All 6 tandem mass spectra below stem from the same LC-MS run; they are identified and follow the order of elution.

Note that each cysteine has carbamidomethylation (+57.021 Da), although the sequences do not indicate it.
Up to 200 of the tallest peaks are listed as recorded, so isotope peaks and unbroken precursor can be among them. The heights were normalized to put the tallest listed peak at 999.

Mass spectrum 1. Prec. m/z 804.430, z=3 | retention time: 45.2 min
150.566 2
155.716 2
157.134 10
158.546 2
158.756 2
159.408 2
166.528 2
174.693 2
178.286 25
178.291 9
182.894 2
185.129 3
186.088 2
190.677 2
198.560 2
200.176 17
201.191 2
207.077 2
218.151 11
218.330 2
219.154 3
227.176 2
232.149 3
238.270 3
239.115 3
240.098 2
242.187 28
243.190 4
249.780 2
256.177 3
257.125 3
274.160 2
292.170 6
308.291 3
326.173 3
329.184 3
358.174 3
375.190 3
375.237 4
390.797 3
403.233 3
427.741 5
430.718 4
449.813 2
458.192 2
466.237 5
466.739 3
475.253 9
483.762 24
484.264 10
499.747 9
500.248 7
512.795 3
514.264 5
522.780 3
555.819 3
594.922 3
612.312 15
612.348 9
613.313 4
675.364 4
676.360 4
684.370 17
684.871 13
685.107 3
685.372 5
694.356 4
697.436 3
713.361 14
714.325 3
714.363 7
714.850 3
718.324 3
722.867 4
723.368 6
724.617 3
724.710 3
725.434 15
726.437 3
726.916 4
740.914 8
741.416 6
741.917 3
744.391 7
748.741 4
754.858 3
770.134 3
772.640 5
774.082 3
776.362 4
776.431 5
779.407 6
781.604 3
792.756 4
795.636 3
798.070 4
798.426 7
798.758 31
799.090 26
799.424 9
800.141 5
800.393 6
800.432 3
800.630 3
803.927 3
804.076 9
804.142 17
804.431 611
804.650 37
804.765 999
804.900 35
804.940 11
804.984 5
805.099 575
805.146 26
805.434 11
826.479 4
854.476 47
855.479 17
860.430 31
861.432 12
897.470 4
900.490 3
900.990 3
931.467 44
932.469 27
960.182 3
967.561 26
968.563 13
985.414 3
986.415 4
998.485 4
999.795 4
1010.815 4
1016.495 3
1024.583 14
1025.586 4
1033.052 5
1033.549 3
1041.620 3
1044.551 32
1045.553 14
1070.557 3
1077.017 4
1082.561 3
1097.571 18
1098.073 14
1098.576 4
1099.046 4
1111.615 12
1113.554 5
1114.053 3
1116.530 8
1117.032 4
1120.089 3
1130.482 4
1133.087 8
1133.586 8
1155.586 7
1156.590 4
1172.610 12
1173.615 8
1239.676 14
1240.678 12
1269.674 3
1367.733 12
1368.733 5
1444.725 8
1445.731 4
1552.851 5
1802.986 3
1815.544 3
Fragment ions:
- 218.15: y2+ +AK
- 475.25: y4+ +QE
- 612.31: y5+ +H
- 713.36: y6+ +T
- 860.43: y7+ +F
- 430.72: y7++
- 931.47: y8+ +A
- 466.24: y8++
- 1044.55: y9+ +L
- 522.78: y9++
- 1172.61: y10+ +Q
- 694.36: y12++ +SQ
- 1444.73: y13+ +G
- 722.87: y13++
- 779.41: y14++ +I
- 256.18: b2+ +VR
- 612.35: b5+ +DQL
- 725.43: b6+ +L
- 854.48: b7+ +E
- 427.74: b7++
- 967.56: b8+ +I
- 1024.58: b9+ +G
- 512.80: b9++
- 1111.62: b10+ +S
- 1239.68: b11+ +Q
- 1367.73: b12+ +Q
- 684.37: b12++
- 740.91: b13++ +L
- 776.43: b14++ +A
- 900.49: b16++ +FT
- 1033.05: b18++ +HQ
- 1097.57: b19++ +E
- 1133.09: b20++ +A
- 329.18: y3-H2O+
- 514.26: y9-NH3++
- 1155.59: y10-NH3+
- 675.36: b12-H2O++
- 697.44: a6+
- 826.48: a7+
- 798.43: parent-H2O+++
- 798.76: parent-NH3+++
- 804.43: parent+++
- 157.13: int. LA-CO
- 185.13: int. LA
- 227.18: int. LL
- 239.12: int. TH
- 257.13: int. QQ
- 219.15: y2+ 13C
- 466.74: y8++ 13C
- 613.31: y5+ 13C
- 684.87: b12++ 13C
- 685.37: b12++ 13C2
- 714.36: y6+ 13C
- 723.37: y13++ 13C
- 726.44: b6+ 13C
- 741.42: b13++ 13C
- 741.92: b13++ 13C2
- 799.09: parent-NH3+++ 13C
- 799.42: parent-NH3+++ 13C2
- 804.77: parent+++ 13C
- 855.48: b7+ 13C
- 861.43: y7+ 13C
- 900.99: b16++ 13C
- 932.47: y8+ 13C
- 968.56: b8+ 13C
- 1025.59: b9+ 13C
- 1033.55: b18++ 13C
- 1045.55: y9+ 13C
- 1098.07: b19++ 13C
- 1098.58: b19++ 13C2
- 1133.59: b20++ 13C
- 1156.59: y10-NH3+ 13C
- 1173.62: y10+ 13C
- 1240.68: b11+ 13C
- 1368.73: b12+ 13C
- 1445.73: y13+ 13C
Suggested sequence: VRDQLLEIGSQQLAFTHQEAK, probability 0.99
Modifications: none; Bonds covered: 17 of 20

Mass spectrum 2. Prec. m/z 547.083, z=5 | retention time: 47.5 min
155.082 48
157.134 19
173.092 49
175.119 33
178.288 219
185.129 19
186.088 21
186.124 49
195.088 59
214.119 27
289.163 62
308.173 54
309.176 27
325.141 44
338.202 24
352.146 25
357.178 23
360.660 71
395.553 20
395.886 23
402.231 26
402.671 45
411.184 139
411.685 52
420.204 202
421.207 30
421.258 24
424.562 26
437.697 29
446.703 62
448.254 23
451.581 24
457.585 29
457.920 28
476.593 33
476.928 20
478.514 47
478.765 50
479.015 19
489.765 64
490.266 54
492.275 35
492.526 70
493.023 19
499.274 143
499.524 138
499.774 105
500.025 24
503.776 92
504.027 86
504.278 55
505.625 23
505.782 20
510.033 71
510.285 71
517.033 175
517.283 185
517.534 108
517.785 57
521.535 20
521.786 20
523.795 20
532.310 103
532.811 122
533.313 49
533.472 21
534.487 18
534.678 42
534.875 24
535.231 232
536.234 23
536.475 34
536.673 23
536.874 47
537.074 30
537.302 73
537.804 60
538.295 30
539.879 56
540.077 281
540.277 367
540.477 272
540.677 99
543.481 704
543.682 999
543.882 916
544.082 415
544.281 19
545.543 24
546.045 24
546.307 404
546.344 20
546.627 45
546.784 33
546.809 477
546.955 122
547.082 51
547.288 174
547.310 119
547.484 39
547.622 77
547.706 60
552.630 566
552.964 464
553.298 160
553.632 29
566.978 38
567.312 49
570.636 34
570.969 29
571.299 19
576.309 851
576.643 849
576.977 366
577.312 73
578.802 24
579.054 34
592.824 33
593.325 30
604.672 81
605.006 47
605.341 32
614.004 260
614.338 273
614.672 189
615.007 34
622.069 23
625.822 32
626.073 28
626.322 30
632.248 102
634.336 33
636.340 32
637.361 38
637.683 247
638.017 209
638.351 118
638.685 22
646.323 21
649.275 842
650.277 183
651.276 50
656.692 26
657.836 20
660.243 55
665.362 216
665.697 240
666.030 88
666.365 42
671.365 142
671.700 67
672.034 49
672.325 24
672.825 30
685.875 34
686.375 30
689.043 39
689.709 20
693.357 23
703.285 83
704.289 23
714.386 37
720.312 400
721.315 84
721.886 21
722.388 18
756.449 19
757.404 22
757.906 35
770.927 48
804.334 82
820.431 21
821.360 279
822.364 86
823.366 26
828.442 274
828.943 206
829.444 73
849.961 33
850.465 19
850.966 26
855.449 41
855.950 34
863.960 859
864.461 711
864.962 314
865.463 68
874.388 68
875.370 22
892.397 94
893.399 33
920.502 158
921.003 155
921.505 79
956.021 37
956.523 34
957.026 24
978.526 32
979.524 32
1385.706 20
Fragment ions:
- 175.12: y1+ +R
- 289.16: y2+ +N
- 420.20: y3+ +M
- 535.23: y4+ +D
- 649.28: y5+ +N
- 325.14: y5++
- 720.31: y6+ +A
- 360.66: y6++
- 821.36: y7+ +T
- 411.18: y7++
- 892.40: y8+ +A
- 446.70: y8++
- 214.12: b2+ +NV
- 338.20: b6++
- 402.23: b7++ +Q
- 592.82: b10++ +MLH
- 395.55: b10+++
- 636.34: b11++ +S
- 424.56: b11+++
- 685.88: b12++ +V
- 457.59: b12+++
- 714.39: b13++ +G
- 476.59: b13+++
- 770.93: b14++ +L
- 828.44: b15++ +D
- 552.63: b15+++
- 863.96: b16++ +A
- 576.31: b16+++
- 920.50: b17++ +L
- 614.00: b17+++
- 956.02: b18++ +A
- 637.68: b18+++
- 671.37: b19+++ +T
- 632.25: y5-NH3+
- 703.29: y6-NH3+
- 352.15: y6-NH3++
- 804.33: y7-NH3+
- 402.67: y7-NH3++
- 874.39: y8-H2O+
- 875.37: y8-NH3+
- 437.70: y8-H2O++
- 672.33: y13-H2O++
- 421.26: b4-H2O+
- 855.45: b16-NH3++
- 186.12: a2+
- 543.48: parent-H2O^5
- 543.68: parent-NH3^5
- 547.08: parent^5
- 155.08: int. AT-H2O
- 157.13: int. AL-CO
- 173.09: int. AT
- 185.13: int. AL
- 186.09: int. AN
- 357.18: int. GLDA
- 395.89: b10+++ 13C
- 411.69: y7++ 13C
- 421.21: y3+ 13C
- 457.92: b12+++ 13C
- 476.93: b13+++ 13C
- 536.23: y4+ 13C
- 543.88: parent-NH3^5 13C
- 544.08: parent-NH3^5 13C2
- 544.28: parent-NH3^5 13C3
- 552.96: b15+++ 13C
- 553.30: b15+++ 13C2
- 553.63: b15+++ 13C3
- 576.64: b16+++ 13C
- 576.98: b16+++ 13C2
- 577.31: b16+++ 13C3
- 593.33: b10++ 13C
- 614.34: b17+++ 13C
- 614.67: b17+++ 13C2
- 615.01: b17+++ 13C3
- 638.02: b18+++ 13C
- 638.35: b18+++ 13C2
- 638.69: b18+++ 13C3
- 650.28: y5+ 13C
- 651.28: y5+ 13C2
- 671.70: b19+++ 13C
- 672.03: b19+++ 13C2
- 672.83: y13-H2O++ 13C
- 686.38: b12++ 13C
- 704.29: y6-NH3+ 13C
- 721.32: y6+ 13C
- 822.36: y7+ 13C
- 823.37: y7+ 13C2
- 828.94: b15++ 13C
- 829.44: b15++ 13C2
- 855.95: b16-NH3++ 13C
- 864.46: b16++ 13C
- 864.96: b16++ 13C2
- 865.46: b16++ 13C3
- 893.40: y8+ 13C
- 921.00: b17++ 13C
- 921.51: b17++ 13C2
- 956.52: b18++ 13C
- 957.03: b18++ 13C2
Suggested sequence: NVKPVHQMLHSVGLDALATANDMNR, probability 0.99
Modifications: none; Bonds covered: 18 of 24

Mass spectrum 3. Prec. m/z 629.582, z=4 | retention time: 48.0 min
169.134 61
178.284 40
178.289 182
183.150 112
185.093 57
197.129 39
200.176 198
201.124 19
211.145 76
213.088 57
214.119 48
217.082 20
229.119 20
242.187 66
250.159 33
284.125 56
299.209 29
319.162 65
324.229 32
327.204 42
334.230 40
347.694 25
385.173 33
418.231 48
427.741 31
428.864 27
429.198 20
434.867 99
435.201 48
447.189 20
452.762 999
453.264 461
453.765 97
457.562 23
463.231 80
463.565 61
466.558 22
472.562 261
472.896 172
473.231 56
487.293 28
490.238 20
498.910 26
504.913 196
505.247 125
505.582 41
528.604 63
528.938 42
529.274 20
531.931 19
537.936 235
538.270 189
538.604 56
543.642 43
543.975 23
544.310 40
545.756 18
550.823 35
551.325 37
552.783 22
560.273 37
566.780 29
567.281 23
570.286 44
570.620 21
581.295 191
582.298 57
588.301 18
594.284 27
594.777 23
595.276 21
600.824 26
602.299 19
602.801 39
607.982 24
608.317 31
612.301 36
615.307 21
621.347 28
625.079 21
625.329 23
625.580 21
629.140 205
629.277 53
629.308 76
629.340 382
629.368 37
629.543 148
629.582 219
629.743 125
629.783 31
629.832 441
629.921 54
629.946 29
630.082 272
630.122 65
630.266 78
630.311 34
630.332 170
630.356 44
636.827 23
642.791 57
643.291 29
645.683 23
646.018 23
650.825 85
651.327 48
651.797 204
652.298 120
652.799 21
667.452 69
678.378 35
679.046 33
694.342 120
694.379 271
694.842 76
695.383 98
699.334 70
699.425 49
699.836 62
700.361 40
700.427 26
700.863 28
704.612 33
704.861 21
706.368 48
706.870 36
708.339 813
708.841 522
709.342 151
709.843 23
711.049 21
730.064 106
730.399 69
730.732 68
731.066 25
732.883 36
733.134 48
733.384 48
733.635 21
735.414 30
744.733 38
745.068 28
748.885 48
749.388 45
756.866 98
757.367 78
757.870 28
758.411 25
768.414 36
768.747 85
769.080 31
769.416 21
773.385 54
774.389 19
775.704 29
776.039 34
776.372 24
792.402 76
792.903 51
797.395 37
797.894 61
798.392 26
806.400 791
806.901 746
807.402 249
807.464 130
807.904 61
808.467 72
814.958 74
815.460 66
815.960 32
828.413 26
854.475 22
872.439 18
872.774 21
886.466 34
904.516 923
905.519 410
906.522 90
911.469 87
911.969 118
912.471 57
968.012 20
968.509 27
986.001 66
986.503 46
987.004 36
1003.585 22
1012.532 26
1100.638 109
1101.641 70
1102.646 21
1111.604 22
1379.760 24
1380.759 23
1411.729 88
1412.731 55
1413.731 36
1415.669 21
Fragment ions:
- 319.16: y3+ +GDK
- 418.23: y4+ +V
- 581.30: y5+ +Y
- 694.38: y6+ +I
- 347.69: y6++
- 807.46: y7+ +L
- 904.52: y8+ +P
- 452.76: y8++
- 1003.59: y9+ +V
- 1100.64: y10+ +P
- 550.82: y10++
- 711.05: y20+++
- 744.73: y21+++ +T
- 768.41: y22+++ +A
- 600.82: y23++++ +P
- 213.09: b2+ +DP
- 284.13: b3+ +A
- 385.17: b4+ +T
- 594.78: b12++
- 651.80: b13++ +N
- 434.87: b13+++
- 1415.67: b14+ +L
- 708.34: b14++
- 472.56: b14+++
- 756.87: b15++ +P
- 504.91: b15+++
- 806.40: b16++ +V
- 537.94: b16+++
- 570.29: b17+++ +P
- 911.47: b18++ +L
- 607.98: b18+++
- 968.01: b19++ +I
- 642.79: b13-H2O++
- 699.33: b14-H2O++
- 797.40: b16-H2O++
- 797.89: b16-NH3++
- 185.09: a2+
- 625.08: parent-H2O++++
- 625.33: parent-NH3++++
- 629.58: parent++++
- 169.13: int. PV-CO
- 183.15: int. LP-CO
- 197.13: int. PV
- 211.15: int. LP
- 324.23: int. PLI
- 487.29: int. PLIY
- 435.20: b13+++ 13C
- 453.26: y8++ 13C
- 453.77: y8++ 13C2
- 472.90: b14+++ 13C
- 473.23: b14+++ 13C2
- 505.25: b15+++ 13C
- 505.58: b15+++ 13C2
- 538.27: b16+++ 13C
- 538.60: b16+++ 13C2
- 551.33: y10++ 13C
- 570.62: b17+++ 13C
- 582.30: y5+ 13C
- 595.28: b12++ 13C
- 608.32: b18+++ 13C
- 625.58: parent-NH3++++ 13C
- 629.83: parent++++ 13C
- 630.08: parent++++ 13C2
- 643.29: b13-H2O++ 13C
- 652.30: b13++ 13C
- 652.80: b13++ 13C2
- 695.38: y6+ 13C
- 699.84: b14-H2O++ 13C
- 708.84: b14++ 13C
- 709.34: b14++ 13C2
- 709.84: b14++ 13C3
- 745.07: y21+++ 13C
- 757.37: b15++ 13C
- 757.87: b15++ 13C2
- 768.75: y22+++ 13C
- 769.08: y22+++ 13C2
- 769.42: y22+++ 13C3
- 798.39: b16-NH3++ 13C
- 806.90: b16++ 13C
- 807.40: b16++ 13C2
- 807.90: b16++ 13C3
- 808.47: y7+ 13C
- 905.52: y8+ 13C
- 906.52: y8+ 13C2
- 911.97: b18++ 13C
- 912.47: b18++ 13C2
- 968.51: b19++ 13C
- 1101.64: y10+ 13C
- 1102.65: y10+ 13C2
Suggested sequence: DPATGQAHTAHTNLPVPLIYVGDK, probability 0.99
Modifications: none; Bonds covered: 14 of 23

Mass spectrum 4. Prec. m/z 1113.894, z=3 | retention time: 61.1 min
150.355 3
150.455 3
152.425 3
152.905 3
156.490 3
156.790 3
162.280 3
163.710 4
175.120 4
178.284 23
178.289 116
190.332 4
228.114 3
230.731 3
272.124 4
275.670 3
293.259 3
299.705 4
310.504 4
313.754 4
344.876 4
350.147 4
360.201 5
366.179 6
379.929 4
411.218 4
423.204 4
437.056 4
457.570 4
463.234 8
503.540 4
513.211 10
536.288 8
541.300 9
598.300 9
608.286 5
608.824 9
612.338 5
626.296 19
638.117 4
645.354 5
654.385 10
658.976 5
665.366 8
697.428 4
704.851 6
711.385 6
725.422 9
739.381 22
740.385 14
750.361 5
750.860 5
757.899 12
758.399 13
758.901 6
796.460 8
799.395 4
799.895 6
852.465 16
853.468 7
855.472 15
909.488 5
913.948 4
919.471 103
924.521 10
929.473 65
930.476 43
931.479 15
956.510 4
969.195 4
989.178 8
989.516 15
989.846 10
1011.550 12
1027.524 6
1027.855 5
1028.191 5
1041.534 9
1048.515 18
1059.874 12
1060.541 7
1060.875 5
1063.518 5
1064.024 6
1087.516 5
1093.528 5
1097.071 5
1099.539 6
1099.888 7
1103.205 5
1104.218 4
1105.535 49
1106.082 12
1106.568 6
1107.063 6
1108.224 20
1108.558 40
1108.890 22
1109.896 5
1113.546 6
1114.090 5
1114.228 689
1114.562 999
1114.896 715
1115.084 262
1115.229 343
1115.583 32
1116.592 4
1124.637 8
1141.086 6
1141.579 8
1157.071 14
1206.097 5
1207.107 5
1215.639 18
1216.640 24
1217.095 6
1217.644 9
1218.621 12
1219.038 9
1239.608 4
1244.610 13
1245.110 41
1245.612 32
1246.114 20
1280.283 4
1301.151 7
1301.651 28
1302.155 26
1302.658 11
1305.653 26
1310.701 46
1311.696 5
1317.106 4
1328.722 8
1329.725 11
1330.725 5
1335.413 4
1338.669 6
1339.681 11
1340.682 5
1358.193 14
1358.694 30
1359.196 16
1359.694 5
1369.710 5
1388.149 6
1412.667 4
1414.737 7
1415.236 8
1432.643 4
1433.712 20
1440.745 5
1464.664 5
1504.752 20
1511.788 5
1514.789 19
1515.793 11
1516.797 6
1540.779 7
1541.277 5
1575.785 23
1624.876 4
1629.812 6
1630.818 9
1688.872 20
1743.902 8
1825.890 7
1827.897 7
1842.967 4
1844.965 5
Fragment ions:
- 175.12: y1+ +R
- 360.20: y3+ +NA
- 929.47: y8+
- 1215.64: y11+ +TGK
- 1328.72: y12+ +I
- 1514.79: y14+ +GE
- 757.90: y14++
- 1629.81: y15+ +D
- 1244.61: y23++
- 1301.15: y24++ +I
- 513.21: b4+
- 626.30: b5+ +L
- 739.38: b6+ +I
- 852.47: b7+ +I
- 909.49: b8+ +G
- 1239.61: b11+ +SDQ
- 1338.67: b12+ +V
- 799.40: b14++ +CV
- 1825.89: b16+ +LD
- 1206.10: b22++
- 1440.75: y13-NH3+
- 608.29: b5-H2O+
- 1093.53: b10-H2O+
- 598.30: a5+
- 711.39: a6+
- 1108.22: parent-NH3+++
- 350.15: int. PDH
- 366.18: int. DHL
- 463.23: int. PDHL
- 740.39: b6+ 13C
- 758.40: y14++ 13C
- 758.90: y14++ 13C2
- 799.90: b14++ 13C
- 853.47: b7+ 13C
- 930.48: y8+ 13C
- 931.48: y8+ 13C2
- 1108.56: parent-NH3+++ 13C
- 1108.89: parent-NH3+++ 13C2
- 1216.64: y11+ 13C
- 1217.64: y11+ 13C2
- 1329.73: y12+ 13C
- 1330.73: y12+ 13C2
- 1515.79: y14+ 13C
- 1516.80: y14+ 13C2
- 1630.82: y15+ 13C
Suggested sequence: YPDHLIIGSDQVCVLDGEITGKPLTEENAR, probability 0.90
Modifications: only the fixed ones; Bonds covered: 15 of 29

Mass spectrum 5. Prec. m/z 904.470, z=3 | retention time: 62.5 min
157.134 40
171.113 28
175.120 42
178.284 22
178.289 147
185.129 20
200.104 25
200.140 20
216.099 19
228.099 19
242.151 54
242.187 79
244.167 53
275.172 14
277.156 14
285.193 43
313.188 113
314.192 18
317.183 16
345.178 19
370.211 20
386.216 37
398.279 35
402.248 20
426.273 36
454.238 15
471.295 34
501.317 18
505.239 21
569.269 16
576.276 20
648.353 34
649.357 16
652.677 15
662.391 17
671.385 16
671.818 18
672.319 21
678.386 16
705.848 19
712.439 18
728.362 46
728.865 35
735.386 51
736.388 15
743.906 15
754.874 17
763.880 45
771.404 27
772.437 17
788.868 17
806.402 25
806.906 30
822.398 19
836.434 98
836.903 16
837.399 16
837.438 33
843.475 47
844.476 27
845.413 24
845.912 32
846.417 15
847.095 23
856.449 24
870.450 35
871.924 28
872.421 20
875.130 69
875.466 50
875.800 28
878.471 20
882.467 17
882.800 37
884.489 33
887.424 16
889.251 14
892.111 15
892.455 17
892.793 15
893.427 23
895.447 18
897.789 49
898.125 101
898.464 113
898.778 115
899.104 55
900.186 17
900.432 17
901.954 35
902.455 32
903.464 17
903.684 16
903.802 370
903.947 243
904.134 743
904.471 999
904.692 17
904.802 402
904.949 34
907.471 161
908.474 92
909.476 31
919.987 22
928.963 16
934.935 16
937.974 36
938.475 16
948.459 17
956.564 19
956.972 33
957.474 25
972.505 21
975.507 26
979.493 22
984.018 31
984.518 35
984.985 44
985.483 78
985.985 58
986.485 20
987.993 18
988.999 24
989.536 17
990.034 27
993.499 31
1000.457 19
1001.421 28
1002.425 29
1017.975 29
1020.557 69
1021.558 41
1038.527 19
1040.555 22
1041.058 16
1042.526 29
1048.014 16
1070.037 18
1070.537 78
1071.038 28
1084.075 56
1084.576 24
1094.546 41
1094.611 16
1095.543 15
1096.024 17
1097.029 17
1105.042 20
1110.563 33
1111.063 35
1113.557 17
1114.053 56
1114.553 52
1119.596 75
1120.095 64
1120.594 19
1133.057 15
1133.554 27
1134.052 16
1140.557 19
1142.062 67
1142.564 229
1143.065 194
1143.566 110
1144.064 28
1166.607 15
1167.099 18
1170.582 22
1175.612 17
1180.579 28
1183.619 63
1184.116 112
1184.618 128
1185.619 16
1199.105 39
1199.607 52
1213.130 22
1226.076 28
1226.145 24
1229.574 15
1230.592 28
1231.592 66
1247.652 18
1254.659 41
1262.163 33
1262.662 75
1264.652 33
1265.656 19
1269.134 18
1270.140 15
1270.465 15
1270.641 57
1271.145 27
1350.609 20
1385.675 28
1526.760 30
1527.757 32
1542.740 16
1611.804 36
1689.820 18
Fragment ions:
- 662.39: y6+
- 878.47: y8+ +SE
- 993.50: y9+ +D
- 1094.55: y10+ +T
- 1264.65: y12+ +GL
- 1611.80: y15+ +PSY
- 806.40: y15++
- 870.45: y16++ +K
- 919.99: y17++ +V
- 984.02: y18++ +Q
- 1040.56: y19++ +I
- 1084.08: y20++ +S
- 1119.60: y21++ +A
- 1184.12: y22++ +E
- 1262.16: y24++ +GV
- 345.18: b4+
- 972.51: b10+
- 242.19: y2-H2O+
- 705.85: y13-NH3++
- 975.51: y18-NH3++
- 1175.61: y22-NH3++
- 228.10: b3-H2O+
- 317.18: a4+
- 904.47: parent+++
- 806.91: y15++ 13C
- 904.80: parent+++ 13C
- 984.52: y18++ 13C
- 1041.06: y19++ 13C
- 1084.58: y20++ 13C
- 1095.54: y10+ 13C
- 1120.10: y21++ 13C
- 1120.59: y21++ 13C2
- 1184.62: y22++ 13C
- 1262.66: y24++ 13C
- 1265.66: y12+ 13C
Suggested sequence: STGVEASIQVKPSYGLTDSEIASMIK, probability 0.99
Modifications: none; Bonds covered: 14 of 25

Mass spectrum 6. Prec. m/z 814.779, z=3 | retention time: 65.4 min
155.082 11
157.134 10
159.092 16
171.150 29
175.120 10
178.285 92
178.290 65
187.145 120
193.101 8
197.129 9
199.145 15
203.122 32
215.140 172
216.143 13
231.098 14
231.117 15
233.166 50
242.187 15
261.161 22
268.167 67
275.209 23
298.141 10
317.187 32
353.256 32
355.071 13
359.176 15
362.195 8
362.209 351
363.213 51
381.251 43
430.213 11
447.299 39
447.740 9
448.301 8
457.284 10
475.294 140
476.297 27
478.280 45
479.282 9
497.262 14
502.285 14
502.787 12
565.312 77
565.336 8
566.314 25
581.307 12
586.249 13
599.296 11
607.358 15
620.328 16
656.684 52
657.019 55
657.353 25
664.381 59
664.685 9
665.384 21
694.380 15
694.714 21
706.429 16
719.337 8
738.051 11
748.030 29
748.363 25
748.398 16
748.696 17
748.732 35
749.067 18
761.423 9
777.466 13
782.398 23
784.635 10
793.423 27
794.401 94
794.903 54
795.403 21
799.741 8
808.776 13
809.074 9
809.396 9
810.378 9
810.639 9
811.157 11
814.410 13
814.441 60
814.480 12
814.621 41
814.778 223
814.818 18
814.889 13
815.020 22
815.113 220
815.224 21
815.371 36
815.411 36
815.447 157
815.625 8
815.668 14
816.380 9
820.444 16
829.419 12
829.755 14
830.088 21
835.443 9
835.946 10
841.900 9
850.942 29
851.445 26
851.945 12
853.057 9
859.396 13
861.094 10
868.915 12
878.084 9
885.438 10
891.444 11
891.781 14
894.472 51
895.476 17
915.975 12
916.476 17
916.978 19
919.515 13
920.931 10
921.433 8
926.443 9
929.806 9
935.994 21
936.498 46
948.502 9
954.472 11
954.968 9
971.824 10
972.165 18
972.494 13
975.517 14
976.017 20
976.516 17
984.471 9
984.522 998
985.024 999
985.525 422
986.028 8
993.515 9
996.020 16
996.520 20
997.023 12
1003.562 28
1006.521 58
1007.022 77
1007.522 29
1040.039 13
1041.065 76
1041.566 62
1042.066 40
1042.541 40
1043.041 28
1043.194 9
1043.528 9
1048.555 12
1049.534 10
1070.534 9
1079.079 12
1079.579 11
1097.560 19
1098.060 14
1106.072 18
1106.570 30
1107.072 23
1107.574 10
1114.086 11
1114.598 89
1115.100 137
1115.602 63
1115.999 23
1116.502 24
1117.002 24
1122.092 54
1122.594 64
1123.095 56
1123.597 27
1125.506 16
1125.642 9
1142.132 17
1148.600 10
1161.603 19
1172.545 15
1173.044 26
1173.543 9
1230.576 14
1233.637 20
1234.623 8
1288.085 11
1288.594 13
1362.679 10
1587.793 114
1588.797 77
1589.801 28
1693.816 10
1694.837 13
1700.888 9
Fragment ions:
- 275.21: y2+ +KK
- 620.33: y5+ +TED
- 820.44: y7+ +TV
- 919.52: y8+ +V
- 1048.56: y9+ +E
- 1233.64: y11+ +NA
- 1362.68: y12+ +E
- 1587.79: y14+ +PQ
- 794.40: y14++
- 1700.89: y15+ +L
- 850.94: y15++
- 935.99: y17++ +GL
- 984.52: y18++ +P
- 1041.07: y19++ +I
- 694.38: y19+++
- 1114.60: y20++ +F
- 215.14: b2+ +TL
- 362.21: b3+ +F
- 475.29: b4+ +I
- 975.52: y18-H2O++
- 976.02: y18-NH3++
- 197.13: b2-H2O+
- 457.28: b4-H2O+
- 187.15: a2+
- 447.30: a4+
- 808.78: parent-H2O+++
- 814.78: parent+++
- 155.08: int. PG
- 231.10: int. TE
- 233.17: int. LF-CO
- 261.16: int. LF
- 268.17: int. IPG
- 381.25: int. IPGL
- 216.14: b2+ 13C
- 363.21: b3+ 13C
- 448.30: a4+ 13C
- 476.30: b4+ 13C
- 694.71: y19+++ 13C
- 794.90: y14++ 13C
- 795.40: y14++ 13C2
- 851.45: y15++ 13C
- 851.95: y15++ 13C2
- 936.50: y17++ 13C
- 976.52: y18-NH3++ 13C
- 985.02: y18++ 13C
- 985.53: y18++ 13C2
- 986.03: y18++ 13C3
- 1041.57: y19++ 13C
- 1042.07: y19++ 13C2
- 1115.10: y20++ 13C
- 1115.60: y20++ 13C2
- 1588.80: y14+ 13C
- 1589.80: y14+ 13C2
Suggested sequence: TLFIPGLLPQENAEVTVTEDKK, probability 0.99
Modifications: none; Bonds covered: 13 of 21

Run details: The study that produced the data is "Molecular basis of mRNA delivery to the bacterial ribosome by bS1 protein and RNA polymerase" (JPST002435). Sample organism: Escherichia coli. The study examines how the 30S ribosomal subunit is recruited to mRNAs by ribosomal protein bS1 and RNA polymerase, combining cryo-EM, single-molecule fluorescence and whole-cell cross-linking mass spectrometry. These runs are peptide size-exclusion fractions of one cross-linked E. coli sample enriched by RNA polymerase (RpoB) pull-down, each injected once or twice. Experimental condition: fraction: peptide SEC fraction 7. Protein digestion was performed with trypsin. The fragmentation method was HCD, and the measurements were made on Orbitrap Fusion Lumos.